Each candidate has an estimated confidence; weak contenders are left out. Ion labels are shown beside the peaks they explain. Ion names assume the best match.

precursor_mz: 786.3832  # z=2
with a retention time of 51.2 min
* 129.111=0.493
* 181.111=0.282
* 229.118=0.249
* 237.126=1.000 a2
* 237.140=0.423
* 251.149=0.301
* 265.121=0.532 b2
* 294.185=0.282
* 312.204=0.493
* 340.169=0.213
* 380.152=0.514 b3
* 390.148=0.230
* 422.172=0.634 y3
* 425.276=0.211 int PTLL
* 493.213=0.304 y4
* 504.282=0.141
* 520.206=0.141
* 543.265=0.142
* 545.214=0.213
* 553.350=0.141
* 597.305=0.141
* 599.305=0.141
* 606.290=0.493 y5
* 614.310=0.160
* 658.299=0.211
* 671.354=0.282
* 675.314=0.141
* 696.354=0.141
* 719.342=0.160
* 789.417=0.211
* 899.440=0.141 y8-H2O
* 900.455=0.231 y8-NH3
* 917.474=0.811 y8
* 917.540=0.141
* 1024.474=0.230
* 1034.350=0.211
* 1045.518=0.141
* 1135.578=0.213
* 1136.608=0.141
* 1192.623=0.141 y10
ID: TYDFKPTLLAC(cam)DK, tentative, 50% / TYDFKPTILAC(cam)DK, tentative, 50%
I/L variants: identical fragment masses.
Neutral mass: 1570.752 Da

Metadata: Conditions of this sample: organism: Helicobacter pylori. Proteins were digested with trypsin.